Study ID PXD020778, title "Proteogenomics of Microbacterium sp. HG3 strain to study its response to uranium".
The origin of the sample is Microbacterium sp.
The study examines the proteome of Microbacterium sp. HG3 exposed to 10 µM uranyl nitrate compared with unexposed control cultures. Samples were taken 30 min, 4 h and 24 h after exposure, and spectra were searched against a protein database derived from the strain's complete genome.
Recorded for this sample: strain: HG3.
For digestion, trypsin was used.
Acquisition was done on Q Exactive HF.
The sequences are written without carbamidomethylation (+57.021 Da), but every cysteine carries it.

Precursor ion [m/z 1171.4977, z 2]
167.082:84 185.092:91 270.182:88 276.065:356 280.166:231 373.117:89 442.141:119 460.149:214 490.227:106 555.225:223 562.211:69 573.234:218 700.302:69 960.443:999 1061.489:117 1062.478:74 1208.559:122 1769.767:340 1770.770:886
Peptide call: CDPSLPYDADFTPPFEGGDNK (90%)
Molecular formula: C103H144N24O37S; Precursor mass error: -1.6 ppm; Matched intensity: 70%; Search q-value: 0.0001; From protein: Valine--tRNA ligase (valS, A0A4Y4B7A4)
Fragment ions:
y5 490.227
y9 960.443
y10 1061.489
y11 1208.559
y16 1769.767
b2 276.065
b3 373.117
b4 460.149
b5 573.234
b4-H2O 442.141
b5-H2O 555.225
int. PS-H2O 167.082
int. PS 185.092
int. PYDAD 562.211